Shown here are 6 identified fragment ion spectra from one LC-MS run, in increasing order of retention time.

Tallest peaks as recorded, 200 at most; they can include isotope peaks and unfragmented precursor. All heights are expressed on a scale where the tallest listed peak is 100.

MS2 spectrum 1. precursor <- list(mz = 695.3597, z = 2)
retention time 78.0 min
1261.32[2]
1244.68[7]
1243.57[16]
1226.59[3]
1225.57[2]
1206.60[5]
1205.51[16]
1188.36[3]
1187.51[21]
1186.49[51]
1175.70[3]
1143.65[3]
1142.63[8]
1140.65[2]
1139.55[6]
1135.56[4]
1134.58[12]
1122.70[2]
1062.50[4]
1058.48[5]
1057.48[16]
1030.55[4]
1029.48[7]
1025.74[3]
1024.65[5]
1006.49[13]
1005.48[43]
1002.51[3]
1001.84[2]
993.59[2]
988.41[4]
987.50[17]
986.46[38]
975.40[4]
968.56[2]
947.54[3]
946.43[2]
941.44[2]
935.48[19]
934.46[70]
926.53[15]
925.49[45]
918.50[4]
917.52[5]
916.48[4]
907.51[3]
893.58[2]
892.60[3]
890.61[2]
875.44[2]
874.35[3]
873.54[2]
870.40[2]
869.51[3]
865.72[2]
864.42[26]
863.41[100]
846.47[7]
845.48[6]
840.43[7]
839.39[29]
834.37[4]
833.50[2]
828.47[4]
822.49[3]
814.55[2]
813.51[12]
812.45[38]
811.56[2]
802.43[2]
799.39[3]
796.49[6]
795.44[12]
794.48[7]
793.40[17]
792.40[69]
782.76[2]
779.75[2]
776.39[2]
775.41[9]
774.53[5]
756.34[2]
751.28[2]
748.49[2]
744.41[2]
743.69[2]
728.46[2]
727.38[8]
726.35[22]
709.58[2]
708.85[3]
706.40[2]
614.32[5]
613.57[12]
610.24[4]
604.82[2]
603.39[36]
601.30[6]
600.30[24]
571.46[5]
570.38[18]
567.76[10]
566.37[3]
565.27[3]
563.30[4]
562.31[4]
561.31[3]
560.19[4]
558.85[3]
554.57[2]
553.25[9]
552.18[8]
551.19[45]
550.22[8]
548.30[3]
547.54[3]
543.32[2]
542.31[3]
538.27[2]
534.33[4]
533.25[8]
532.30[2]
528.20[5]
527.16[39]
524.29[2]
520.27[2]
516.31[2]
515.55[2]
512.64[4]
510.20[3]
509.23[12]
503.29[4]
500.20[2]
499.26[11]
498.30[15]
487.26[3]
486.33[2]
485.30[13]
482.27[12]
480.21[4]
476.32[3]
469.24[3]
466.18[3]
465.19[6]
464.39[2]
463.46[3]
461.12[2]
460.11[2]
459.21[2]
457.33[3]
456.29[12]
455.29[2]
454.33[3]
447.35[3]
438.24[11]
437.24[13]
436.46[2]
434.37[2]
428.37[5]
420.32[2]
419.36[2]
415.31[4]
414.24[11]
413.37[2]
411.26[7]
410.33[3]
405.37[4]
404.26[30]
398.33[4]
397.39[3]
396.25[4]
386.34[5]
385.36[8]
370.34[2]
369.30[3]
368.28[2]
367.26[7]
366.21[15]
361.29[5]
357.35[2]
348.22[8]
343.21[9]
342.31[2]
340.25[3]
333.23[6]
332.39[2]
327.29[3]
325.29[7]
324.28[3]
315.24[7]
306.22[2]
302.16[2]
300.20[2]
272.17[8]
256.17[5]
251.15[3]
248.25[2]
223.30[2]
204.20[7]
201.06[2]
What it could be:
1) AIAEAAAQLM(ox)AEGK - almost certain
Peak assignments:
mz,ion
256.17,b(3)
333.23,y(3)
404.26,y(4)
405.37,y(4) iso1
456.29,b(5)
457.33,b(5) iso1
509.23,b(6)-H2O
510.20,b(6)-H2O iso1
527.16,b(6)
528.20,b(6) iso1
533.25,y(5)-H2O
551.19,y(5)
552.18,y(5) iso1
567.76,y(11)^2
603.39,y(12)^2
726.35,b(8)
727.38,b(8) iso1
792.40,y(7)
793.40,y(7) iso1
839.39,b(9)
840.43,b(9) iso1
863.41,y(8)
864.42,y(8) iso1
934.46,y(9)
935.48,y(9) iso1
986.46,b(10)
1005.48,y(10)
1006.49,y(10) iso1
1057.48,b(11)
1058.48,b(11) iso1
1134.58,y(11)
1135.56,y(11) iso1
1186.49,b(12)
1205.51,y(12)
1206.60,y(12) iso1
1243.57,b(13)
1244.68,b(13) iso1

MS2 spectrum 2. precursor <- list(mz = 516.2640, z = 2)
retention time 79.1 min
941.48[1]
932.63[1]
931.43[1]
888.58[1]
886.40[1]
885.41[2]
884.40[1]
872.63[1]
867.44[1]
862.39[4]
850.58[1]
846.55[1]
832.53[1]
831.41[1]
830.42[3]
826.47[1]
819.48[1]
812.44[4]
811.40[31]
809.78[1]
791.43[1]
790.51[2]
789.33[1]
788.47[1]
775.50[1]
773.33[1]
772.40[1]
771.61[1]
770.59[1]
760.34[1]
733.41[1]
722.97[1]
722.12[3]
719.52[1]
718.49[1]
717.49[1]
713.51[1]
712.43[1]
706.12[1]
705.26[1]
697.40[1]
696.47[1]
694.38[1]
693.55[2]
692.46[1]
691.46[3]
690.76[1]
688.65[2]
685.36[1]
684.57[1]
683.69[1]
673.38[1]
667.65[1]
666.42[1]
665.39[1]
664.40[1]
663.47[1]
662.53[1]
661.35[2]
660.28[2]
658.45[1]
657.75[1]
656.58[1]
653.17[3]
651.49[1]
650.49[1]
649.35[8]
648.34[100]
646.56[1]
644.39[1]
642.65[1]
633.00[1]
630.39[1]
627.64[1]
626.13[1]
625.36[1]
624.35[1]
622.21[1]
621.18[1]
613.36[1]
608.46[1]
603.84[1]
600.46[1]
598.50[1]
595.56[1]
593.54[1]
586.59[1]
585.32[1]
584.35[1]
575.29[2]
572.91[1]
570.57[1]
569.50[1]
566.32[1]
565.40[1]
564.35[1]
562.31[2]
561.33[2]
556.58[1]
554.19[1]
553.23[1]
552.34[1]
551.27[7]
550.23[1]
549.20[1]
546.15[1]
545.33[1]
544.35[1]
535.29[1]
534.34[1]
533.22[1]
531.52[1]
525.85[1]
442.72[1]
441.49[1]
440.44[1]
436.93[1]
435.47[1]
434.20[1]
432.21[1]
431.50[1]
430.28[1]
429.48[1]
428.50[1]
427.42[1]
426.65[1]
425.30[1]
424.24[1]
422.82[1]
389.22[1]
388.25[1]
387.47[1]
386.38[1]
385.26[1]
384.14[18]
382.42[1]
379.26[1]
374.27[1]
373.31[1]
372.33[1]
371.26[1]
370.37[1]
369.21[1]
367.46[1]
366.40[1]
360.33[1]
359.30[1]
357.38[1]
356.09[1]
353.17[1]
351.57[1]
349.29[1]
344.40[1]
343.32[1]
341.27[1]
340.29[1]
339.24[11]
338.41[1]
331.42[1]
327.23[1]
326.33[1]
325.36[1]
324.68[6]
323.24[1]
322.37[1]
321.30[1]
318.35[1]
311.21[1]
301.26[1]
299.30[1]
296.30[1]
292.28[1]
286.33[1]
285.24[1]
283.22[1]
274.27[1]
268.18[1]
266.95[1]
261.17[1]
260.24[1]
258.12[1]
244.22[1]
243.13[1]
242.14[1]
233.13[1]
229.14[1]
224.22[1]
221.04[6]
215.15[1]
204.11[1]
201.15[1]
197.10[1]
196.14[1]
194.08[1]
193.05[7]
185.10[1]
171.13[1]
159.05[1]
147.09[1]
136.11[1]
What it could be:
1) GYYPYQLK - almost certain
Peak assignments:
mz,ion
193.05,a(2)
221.04,b(2)
324.68,y(5)^2
384.14,b(3)
385.26,b(3) iso1
551.27,y(4)
552.34,y(4) iso1
648.34,y(5)
649.35,y(5) iso1
811.40,y(6)
812.44,y(6) iso1

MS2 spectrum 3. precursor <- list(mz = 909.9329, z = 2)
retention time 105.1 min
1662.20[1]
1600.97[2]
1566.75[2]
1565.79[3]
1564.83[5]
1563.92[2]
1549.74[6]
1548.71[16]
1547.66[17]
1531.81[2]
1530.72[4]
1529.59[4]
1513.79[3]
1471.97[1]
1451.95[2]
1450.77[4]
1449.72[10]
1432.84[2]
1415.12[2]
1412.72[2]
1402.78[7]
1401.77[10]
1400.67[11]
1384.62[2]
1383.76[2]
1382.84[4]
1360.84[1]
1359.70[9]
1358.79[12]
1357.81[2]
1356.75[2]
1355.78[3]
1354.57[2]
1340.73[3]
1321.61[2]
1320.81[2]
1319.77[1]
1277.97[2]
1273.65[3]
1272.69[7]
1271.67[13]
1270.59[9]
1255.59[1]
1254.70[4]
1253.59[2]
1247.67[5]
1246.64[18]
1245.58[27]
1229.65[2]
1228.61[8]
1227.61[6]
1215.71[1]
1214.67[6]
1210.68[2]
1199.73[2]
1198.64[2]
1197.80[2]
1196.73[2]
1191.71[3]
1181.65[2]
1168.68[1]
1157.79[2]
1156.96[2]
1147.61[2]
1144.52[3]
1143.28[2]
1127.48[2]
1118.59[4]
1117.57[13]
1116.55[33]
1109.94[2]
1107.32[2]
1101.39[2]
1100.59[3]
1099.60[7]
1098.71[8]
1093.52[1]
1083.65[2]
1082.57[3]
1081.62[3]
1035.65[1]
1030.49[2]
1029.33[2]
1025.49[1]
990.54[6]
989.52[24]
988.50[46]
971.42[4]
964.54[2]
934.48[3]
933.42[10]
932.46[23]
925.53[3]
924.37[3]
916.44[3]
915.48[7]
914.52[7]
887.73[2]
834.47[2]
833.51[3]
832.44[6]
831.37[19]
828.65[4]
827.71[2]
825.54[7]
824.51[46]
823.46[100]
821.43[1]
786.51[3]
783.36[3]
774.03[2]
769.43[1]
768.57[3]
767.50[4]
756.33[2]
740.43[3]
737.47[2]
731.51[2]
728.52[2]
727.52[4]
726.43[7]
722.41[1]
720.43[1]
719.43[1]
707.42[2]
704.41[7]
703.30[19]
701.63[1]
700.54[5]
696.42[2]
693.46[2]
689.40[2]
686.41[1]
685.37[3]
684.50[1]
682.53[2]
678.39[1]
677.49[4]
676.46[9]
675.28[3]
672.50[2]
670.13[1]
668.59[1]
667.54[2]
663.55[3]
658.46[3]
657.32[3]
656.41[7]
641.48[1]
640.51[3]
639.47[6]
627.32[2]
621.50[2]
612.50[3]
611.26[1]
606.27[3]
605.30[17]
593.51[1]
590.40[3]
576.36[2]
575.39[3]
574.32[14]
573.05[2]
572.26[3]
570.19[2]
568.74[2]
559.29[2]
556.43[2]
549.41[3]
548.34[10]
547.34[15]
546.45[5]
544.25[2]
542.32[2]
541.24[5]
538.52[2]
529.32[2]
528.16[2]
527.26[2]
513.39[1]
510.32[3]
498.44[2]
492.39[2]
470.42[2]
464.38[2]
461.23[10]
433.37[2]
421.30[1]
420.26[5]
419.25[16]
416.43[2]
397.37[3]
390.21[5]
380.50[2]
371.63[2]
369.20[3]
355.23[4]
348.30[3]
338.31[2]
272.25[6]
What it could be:
1) AM(ox)ELLEQTPNAWM(ox)PR - almost certain
Peak assignments:
mz,ion
272.25,y(2)
419.25,y(3)
420.26,y(3) iso1
461.23,b(4)
574.32,b(5)
575.39,b(5) iso1
605.30,y(4)
606.27,y(4) iso1
675.28,a(6)
676.46,y(5)
677.49,y(5) iso1
685.37,b(6)-H2O
686.41,b(6)-H2O iso1
703.30,b(6)
704.41,b(6) iso1
831.37,b(7)
832.44,b(7) iso1
914.52,b(8)-H2O
915.48,b(8)-NH3
916.44,b(8)-NH3 iso1
932.46,b(8)
933.42,b(8) iso1
971.42,y(8)-NH3
988.50,y(8)
989.52,y(8) iso1
1116.55,y(9)
1117.57,y(9) iso1
1214.67,b(11)
1215.71,b(11) iso1
1227.61,y(10)-H2O
1245.58,y(10)
1246.64,y(10) iso1
1340.73,y(11)-H2O
1358.79,y(11)
1359.70,y(11) iso1
1400.67,b(12)
1401.77,b(12) iso1
1530.72,b(13)-NH3
1531.81,b(13)-NH3 iso1
1547.66,b(13)
1548.71,b(13) iso1

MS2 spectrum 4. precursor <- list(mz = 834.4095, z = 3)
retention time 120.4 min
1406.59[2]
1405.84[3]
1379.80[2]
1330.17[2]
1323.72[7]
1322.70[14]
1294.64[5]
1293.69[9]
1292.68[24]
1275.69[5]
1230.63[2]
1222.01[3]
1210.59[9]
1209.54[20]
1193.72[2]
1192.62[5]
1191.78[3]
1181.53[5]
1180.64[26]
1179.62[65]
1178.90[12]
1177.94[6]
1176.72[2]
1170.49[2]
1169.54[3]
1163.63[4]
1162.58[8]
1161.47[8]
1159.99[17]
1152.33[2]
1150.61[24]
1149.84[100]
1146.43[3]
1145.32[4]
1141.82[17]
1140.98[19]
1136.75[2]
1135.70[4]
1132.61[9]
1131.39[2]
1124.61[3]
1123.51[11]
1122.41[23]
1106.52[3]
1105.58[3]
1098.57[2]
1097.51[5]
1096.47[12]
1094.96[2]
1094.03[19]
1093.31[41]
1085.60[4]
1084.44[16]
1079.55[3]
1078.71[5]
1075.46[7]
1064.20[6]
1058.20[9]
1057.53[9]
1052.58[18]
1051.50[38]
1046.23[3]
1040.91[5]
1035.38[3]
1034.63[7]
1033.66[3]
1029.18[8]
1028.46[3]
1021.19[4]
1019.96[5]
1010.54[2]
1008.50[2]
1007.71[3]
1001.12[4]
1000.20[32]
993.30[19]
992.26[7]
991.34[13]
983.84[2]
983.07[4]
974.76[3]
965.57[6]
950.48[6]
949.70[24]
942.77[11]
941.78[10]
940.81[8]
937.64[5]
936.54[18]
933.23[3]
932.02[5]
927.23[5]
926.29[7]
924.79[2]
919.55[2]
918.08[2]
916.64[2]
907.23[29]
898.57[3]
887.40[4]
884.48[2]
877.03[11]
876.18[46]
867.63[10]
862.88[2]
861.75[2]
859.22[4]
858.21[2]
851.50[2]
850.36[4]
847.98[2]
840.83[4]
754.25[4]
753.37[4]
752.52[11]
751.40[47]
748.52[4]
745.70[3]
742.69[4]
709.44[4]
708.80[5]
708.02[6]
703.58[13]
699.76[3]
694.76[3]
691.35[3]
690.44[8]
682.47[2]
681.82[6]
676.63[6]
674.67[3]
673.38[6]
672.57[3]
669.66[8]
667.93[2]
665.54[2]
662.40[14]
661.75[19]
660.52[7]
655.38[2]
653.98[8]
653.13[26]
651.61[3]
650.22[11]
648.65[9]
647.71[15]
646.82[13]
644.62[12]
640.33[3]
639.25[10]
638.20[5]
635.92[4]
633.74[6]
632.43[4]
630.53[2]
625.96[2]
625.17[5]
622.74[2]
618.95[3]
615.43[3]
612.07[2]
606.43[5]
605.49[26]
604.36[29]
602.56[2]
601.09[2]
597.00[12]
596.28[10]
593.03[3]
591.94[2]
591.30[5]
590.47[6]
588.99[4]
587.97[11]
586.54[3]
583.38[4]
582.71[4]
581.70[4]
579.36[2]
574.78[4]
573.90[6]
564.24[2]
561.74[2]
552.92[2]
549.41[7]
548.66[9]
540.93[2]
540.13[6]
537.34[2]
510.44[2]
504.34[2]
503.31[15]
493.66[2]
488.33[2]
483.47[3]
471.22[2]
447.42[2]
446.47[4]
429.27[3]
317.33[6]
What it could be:
1) GHLDNISNNMLLGADNAFTGEIGK - almost certain
Peak assignments:
mz,ion
317.33,y(3)
503.31,y(5)
504.34,y(5) iso1
537.34,b(5)
604.36,y(6)
646.82,y(13)^2
650.22,b(6)
661.75,b(12)^2
690.44,b(13)^2
703.58,y(14)^2
751.40,y(7)
752.52,y(7) iso1
876.18,b(17)^2
936.54,y(9)
937.64,y(9) iso1
949.70,b(18)^2
1000.20,b(19)^2
1051.50,y(10)
1052.58,y(10) iso1
1093.31,b(21)^2
1096.47,b(10)
1122.41,y(11)
1123.51,y(11) iso1
1149.84,b(22)^2
1162.58,y(12)-NH3
1163.63,y(12)-NH3 iso1
1179.62,y(12)
1180.64,y(12) iso1
1209.54,b(11)
1210.59,b(11) iso1
1292.68,y(13)
1293.69,y(13) iso1
1322.70,b(12)
1323.72,b(12) iso1
1405.84,y(14)

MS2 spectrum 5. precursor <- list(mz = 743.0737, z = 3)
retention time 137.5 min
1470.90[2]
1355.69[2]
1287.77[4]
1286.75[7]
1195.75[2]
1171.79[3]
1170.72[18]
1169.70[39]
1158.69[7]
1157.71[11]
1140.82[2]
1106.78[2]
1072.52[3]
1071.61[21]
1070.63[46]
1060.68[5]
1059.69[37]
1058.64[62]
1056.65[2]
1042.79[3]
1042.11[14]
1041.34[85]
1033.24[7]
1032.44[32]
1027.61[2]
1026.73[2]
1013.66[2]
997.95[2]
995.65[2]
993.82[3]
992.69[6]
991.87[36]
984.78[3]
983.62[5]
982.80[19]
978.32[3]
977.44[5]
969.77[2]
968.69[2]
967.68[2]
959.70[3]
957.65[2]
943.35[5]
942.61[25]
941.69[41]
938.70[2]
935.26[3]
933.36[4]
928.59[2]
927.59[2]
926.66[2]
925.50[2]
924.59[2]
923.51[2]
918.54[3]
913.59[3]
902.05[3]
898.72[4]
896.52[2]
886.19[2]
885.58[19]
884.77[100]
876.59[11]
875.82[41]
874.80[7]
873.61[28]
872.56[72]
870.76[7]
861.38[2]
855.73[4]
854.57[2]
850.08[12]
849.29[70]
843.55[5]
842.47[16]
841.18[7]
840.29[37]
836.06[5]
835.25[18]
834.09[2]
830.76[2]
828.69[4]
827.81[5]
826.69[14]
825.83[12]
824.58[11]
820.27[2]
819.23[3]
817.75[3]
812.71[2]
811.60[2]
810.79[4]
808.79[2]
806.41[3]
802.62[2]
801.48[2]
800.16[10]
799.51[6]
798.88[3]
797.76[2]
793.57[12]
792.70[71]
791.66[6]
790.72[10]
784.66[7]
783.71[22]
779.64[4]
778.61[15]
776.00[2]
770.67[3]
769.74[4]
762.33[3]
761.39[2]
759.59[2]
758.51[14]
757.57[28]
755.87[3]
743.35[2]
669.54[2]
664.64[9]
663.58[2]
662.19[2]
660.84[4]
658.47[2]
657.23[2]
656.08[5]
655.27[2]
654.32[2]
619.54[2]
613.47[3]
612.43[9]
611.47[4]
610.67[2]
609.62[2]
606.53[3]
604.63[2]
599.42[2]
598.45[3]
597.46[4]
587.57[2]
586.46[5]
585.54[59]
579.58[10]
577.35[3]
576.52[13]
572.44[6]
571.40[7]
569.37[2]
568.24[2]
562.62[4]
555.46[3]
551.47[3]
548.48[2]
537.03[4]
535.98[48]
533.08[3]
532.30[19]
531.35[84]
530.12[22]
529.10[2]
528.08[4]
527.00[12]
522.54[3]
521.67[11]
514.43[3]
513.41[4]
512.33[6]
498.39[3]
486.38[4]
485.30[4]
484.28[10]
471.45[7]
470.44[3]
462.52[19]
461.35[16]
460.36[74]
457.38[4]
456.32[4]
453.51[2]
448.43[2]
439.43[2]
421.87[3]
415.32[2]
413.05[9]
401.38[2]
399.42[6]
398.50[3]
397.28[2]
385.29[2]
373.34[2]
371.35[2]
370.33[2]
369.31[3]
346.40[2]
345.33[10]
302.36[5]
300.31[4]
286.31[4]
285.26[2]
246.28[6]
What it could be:
1) RLVDQETVEVWDILADVVK - almost certain
Peak assignments:
mz,ion
246.28,y(2)
345.33,y(3)
369.31,b(3)
460.36,y(4)
461.35,y(4) iso1
484.28,b(4)
485.30,b(4) iso1
527.00,b(9)-H2O^2
530.12,y(9)^2
531.35,y(5)
532.30,y(5) iso1
535.98,b(9)^2
576.52,b(10)-H2O^2
579.58,y(10)^2
585.54,b(10)^2
612.43,b(5)
613.47,b(5) iso1
757.57,y(7)
758.51,y(7) iso1
783.71,b(13)-H2O^2
792.70,b(13)^2
824.58,b(7)-H2O
842.47,b(7)
843.55,b(7) iso1
849.29,b(14)^2
854.57,y(8)-H2O
872.56,y(8)
873.61,y(8) iso1
884.77,b(15)^2
924.59,b(8)-NH3
941.69,b(8)
942.61,b(8) iso1
982.80,b(17)-H2O^2
991.87,b(17)^2
1041.34,b(18)^2
1058.64,y(9)
1059.69,y(9) iso1
1070.63,b(9)
1071.61,b(9) iso1
1157.71,y(10)
1158.69,y(10) iso1
1169.70,b(10)
1170.72,b(10) iso1
1286.75,y(11)
1287.77,y(11) iso1
1470.90,b(12)

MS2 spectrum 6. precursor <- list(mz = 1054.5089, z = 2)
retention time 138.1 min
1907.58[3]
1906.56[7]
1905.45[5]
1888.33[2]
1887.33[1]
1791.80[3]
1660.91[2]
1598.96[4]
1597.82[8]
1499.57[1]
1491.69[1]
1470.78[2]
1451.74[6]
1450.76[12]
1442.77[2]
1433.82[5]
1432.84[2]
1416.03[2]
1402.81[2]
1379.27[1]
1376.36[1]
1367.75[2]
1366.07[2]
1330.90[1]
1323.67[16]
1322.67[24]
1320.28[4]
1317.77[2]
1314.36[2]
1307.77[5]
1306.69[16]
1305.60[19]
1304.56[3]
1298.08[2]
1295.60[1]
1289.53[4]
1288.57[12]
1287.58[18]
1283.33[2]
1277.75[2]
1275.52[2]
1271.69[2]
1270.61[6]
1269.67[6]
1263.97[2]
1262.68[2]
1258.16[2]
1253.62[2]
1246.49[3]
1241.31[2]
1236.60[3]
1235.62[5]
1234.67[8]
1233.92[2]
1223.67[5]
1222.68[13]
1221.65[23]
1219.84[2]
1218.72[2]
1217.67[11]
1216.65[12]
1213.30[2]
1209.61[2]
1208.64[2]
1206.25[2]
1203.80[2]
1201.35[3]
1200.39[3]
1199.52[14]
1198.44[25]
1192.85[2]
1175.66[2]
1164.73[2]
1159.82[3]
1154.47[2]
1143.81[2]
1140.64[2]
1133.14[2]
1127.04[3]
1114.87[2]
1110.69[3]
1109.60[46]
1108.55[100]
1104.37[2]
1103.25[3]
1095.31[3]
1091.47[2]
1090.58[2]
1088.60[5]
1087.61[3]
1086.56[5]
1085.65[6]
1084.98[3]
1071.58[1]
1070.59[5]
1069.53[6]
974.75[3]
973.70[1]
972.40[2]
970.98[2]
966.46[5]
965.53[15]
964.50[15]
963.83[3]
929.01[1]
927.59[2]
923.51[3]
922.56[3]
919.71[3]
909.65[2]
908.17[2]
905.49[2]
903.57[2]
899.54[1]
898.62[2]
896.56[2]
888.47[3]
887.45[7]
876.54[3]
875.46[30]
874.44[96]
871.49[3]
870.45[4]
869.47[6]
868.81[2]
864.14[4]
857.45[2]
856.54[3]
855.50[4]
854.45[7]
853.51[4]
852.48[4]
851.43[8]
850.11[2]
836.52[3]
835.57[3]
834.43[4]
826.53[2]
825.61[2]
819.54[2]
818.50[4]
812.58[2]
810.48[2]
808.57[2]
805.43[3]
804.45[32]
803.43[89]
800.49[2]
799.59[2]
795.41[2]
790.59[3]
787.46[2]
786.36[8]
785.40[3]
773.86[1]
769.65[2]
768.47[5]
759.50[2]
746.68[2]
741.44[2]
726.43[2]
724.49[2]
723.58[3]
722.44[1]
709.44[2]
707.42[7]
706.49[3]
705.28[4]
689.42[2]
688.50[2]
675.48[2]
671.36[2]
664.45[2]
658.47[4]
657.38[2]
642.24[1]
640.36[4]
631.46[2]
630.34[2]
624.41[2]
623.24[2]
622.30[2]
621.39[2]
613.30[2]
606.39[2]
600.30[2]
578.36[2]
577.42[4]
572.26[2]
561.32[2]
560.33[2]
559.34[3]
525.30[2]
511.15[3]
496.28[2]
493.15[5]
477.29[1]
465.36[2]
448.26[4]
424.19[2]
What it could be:
1) SFEFFQTLSFAPEEMLGK - almost certain
Peak assignments:
mz,ion
448.26,y(4)
493.15,b(4)-H2O
511.15,b(4)
559.34,y(5)-H2O
577.42,y(5)
578.36,y(5) iso1
640.36,b(5)-H2O
785.40,y(7)-H2O
803.43,y(7)
804.45,y(7) iso1
869.47,b(7)-H2O
874.44,y(8)
875.46,y(8) iso1
887.45,b(7)
888.47,b(7) iso1
1069.53,b(9)-H2O
1090.58,y(10)-H2O
1091.47,y(10)-H2O iso1
1108.55,y(10)
1109.60,y(10) iso1
1216.65,b(10)-H2O
1217.67,b(10)-H2O iso1
1221.65,y(11)
1222.68,y(11) iso1
1234.67,b(10)
1235.62,b(10) iso1
1287.58,b(11)-H2O
1305.60,b(11)
1306.69,b(11) iso1
1322.67,y(12)
1323.67,y(12) iso1
1450.76,y(13)
1451.74,y(13) iso1
1597.82,y(14)
1598.96,y(14) iso1
1660.91,b(14)
1791.80,b(15)

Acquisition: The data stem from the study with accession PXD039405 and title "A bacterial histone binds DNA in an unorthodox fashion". Sample details: organism: Bdellovibrio bacteriovorus; material: cells; extract: sucrose gradient top fraction (soluble cytosolic proteins); method: LTQ Orbitrap Velos, CID, 120 min stepped gradient. The proteins had been digested by trypsin. Frag. method: CID. Expect fragment mass errors of up to 0.5 m/z.